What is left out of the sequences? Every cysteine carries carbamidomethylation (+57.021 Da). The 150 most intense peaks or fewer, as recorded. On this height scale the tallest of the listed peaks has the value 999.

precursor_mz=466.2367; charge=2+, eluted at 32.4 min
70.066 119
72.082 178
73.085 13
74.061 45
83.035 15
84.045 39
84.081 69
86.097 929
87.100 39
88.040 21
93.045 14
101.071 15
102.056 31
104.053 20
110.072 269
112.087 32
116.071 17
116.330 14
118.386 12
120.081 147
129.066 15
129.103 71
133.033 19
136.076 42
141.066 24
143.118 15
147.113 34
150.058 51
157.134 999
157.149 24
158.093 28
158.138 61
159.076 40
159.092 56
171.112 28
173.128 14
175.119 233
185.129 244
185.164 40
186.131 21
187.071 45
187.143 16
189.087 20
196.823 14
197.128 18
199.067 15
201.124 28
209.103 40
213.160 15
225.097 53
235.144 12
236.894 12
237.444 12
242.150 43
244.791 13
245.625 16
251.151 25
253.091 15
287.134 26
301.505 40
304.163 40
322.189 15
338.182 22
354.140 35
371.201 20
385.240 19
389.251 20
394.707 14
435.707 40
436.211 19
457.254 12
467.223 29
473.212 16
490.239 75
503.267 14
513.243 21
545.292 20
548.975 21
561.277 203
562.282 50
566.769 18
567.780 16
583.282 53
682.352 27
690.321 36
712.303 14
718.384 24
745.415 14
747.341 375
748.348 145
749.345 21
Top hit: ALGEAWER [99%]
Molecular formula: C41H62N12O13
Theoretical neutral mass: 930.4559 Da
Mass error: +3.1 ppm
Matched intensity: 64%
Cleavages seen: 6 of 7
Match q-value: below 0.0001
Organism: Streptomyces peucetius
Measured neutral mass: 930.459 Da
Peaks accounted for: immonium E-H2O at 84.05, immonium L/I at 86.10, immonium L/I iso1 at 87.10, immonium E at 102.06, immonium R-NH3 at 112.09, int. LG-CO at 143.12, a2 at 157.13, y1-NH3 at 158.09, a2 iso1 at 158.14, int. GE-CO at 159.08, immonium W at 159.09, int. LG at 171.11, y1 at 175.12, b2 at 185.13, b2 iso1 at 186.13, int. GE at 187.07, b3 at 242.15, y2-NH3 at 287.13, y2 at 304.16, y3-NH3 at 473.21, y3 at 490.24, y4 at 561.28, y4 iso1 at 562.28, y5 at 690.32, y6 at 747.34, y6 iso1 at 748.35, y6 iso2 at 749.35

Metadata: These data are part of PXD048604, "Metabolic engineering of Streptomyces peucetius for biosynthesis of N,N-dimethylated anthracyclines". Sample source (organism): Streptomyces peucetius subsp. caesius. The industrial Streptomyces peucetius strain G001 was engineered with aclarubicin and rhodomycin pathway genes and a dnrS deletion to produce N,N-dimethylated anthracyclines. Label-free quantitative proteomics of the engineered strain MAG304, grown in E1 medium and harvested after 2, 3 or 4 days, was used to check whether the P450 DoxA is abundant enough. Digested with trypsin. Spectra from Q Exactive HF, fragmentation method HCD.